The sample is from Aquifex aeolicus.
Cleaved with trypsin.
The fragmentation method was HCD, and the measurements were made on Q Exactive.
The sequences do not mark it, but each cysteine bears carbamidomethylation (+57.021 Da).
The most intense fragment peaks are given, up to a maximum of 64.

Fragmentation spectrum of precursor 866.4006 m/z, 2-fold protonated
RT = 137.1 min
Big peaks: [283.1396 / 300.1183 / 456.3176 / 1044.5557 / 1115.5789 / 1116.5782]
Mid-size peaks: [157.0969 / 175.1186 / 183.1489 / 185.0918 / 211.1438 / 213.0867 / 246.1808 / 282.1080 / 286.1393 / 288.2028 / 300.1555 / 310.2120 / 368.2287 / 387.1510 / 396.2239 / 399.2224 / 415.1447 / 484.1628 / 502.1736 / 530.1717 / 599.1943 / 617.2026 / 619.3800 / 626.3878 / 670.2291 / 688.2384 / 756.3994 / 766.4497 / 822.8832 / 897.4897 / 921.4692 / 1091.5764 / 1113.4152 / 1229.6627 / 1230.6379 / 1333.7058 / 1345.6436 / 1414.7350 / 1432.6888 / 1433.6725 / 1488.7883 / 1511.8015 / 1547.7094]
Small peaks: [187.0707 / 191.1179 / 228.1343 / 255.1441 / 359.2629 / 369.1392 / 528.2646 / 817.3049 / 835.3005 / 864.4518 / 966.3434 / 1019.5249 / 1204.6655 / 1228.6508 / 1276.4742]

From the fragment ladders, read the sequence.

Precursor at m/z 866.4006 and 2+, hence neutral mass 1730.787 Da.

y ladder (C-terminus first), start = water + proton (19.018):
y2 246.1808: +227.1630 = a gap (could be K + V, in either order)
y3 359.2629: +113.0821 = L/I
y4 456.3176: +97.0547 = P
y5 619.3800: +163.0624 = Y
y6 766.4497: +147.0697 = F
y7 897.4897: +131.0400 = M
y8 1044.5557: +147.0660 = F
y9 1115.5789: +71.0232 = A
y11 1345.6436: +230.0647 = perhaps D + D
y12 1432.6888: +87.0452 = S
y13 1547.7094: +115.0206 = D
Final y -> MH+: 184.08 = a gap (could be P + S, in either order)

b-ion series, N-terminus onward, starting at 1.007 (a proton):
b2 185.0918: +184.0845 = a gap (could be P + S, in either order)
b3 300.1183: +115.0265 = D
b4 387.1510: +87.0327 = S
b5 502.1736: +115.0226 = D
b6 617.2026: +115.0290 = D
b7 688.2384: +71.0358 = A
b8 835.3005: +147.0621 = F
b9 966.3434: +131.0429 = M
b10 1113.4152: +147.0718 = F
b11 1276.4742: +163.0590 = Y

These steps get as far as [184.0845]DSDDAFMFYPL[227.1630], leaving the gaps open. Any L could be I.

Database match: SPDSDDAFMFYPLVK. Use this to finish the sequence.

- SP: calculated 184.085, observed 184.0845
- VK: calculated 227.163, observed 227.1630
Whole peptide: calculated 1730.786 Da, measured 1730.787.

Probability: 99%
Interpreted peaks:
246.1808  y2
359.2629  y3
456.3176  y4
619.3800  y5
766.4497  y6
897.4897  y7
1044.5557  y8
1115.5789  y9
1345.6436  y11
1432.6888  y12
1547.7094  y13
822.8832  y14++
185.0918  b2
300.1183  b3
387.1510  b4
502.1736  b5
617.2026  b6
688.2384  b7
835.3005  b8
966.3434  b9
1113.4152  b10
1276.4742  b11
282.1080  b3-H2O
369.1392  b4-H2O
484.1628  b5-H2O
599.1943  b6-H2O
670.2291  b7-H2O
817.3049  b8-H2O
157.0969  a2
183.1489  internal PL-CO
187.0707  internal DA
211.1438  internal PL
213.0867  internal PD
310.2120  internal PLV
415.1447  internal PDSD
530.1717  internal PDSDD